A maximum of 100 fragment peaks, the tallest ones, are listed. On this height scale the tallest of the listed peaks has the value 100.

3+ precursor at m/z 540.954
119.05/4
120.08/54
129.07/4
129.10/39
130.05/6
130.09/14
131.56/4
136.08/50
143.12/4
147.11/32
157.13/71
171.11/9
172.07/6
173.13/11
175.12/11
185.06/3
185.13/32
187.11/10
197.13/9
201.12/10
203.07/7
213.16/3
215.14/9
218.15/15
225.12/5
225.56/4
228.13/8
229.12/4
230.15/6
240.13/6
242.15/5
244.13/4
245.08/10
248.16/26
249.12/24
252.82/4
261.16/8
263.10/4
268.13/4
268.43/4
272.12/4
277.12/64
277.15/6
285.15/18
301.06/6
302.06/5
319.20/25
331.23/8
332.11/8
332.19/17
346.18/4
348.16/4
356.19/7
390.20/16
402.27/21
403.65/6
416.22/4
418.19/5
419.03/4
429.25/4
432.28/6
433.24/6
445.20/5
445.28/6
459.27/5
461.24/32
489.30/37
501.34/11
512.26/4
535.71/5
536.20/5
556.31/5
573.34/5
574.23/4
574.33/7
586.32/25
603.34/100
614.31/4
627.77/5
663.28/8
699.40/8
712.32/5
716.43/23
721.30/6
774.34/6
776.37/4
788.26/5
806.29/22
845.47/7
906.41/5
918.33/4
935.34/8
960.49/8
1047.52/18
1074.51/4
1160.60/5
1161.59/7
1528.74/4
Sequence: AIFEISDEINGLATK [99%]
Elemental formula: C72H117N17O25
Calculated monoisotopic mass: 1619.8407 Da
Explained intensity: 67%
Cleavages seen: 13 of 14
Protein match: Dihydrolipoamide acetyltransferase component of pyruvate dehydrogenase complex (BATR1942_05070, A0ABM5LW19)
Organism: Bacillus atrophaeus
Order not fixed by the main ion series: A1-I2
Peaks accounted for:
120.08	imm. F
129.10	y1-18
130.09	y1-17
143.12	int GL-28
147.11	y1
157.13	a2
171.11	int GL
172.07	int NG
173.13	int IS-28
185.06	int SD-18
185.13	b2
201.12	int IS
203.07	int SD
228.13	int IN
230.15	y2-18
242.15	int GLA
245.08	int DE
248.16	y2
249.12	int FE-28
277.12	int FE
285.15	int ING
319.20	y3
332.11	int SDE
332.19	b3
356.19	int NGLA
390.20	int IFE
432.28	y4
433.24	a4
461.24	b4
489.30	y5
556.31	b5-18
574.33	b5
586.32	y6-17
603.34	y6
699.40	y7-17
716.43	y7
776.37	b7
845.47	y8
960.49	y9
1047.52	y10
1160.60	y11

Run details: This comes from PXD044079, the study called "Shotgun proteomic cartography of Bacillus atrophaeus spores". Taxon: Bacillus atrophaeus ATCC 9372. Peptides were generated by digestion with trypsin. Mass spectrometer used: Q Exactive HF.